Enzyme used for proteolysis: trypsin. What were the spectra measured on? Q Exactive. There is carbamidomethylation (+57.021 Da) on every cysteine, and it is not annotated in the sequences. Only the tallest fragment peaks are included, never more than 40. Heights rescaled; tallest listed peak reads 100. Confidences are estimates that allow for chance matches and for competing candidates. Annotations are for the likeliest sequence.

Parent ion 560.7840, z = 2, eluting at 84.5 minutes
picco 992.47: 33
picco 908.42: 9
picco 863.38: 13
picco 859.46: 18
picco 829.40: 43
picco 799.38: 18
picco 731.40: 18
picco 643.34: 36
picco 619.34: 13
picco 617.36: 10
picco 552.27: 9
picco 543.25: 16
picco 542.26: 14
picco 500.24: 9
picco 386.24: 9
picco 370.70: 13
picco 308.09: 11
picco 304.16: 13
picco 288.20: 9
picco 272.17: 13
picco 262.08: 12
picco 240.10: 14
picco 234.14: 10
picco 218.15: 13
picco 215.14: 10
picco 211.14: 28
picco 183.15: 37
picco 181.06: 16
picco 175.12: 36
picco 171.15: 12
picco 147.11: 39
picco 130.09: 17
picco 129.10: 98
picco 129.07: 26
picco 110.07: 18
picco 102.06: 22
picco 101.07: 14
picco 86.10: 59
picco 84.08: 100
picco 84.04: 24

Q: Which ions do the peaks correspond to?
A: [(175.12, "y1"), (304.16, "y2"), (643.34, "y5"), (829.40, "y7"), (992.47, "y8"), (552.27, "parent-NH3 2+"), (84.04, "imm(E-H2O)"), (84.08, "imm(K-NH3)"), (86.10, "imm(L/I)"), (102.06, "imm(E)")]

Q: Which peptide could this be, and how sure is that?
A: KYGEPIEER
Estimated probability: 99%

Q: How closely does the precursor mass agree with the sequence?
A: Against the calculated m/z of 560.7853, the error is -2.3 ppm.

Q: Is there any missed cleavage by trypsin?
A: 1 missed, following K1.

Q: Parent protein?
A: Heat shock 70 kDa protein 4L (hspa4l, X1WBR5), residues 675 to 683.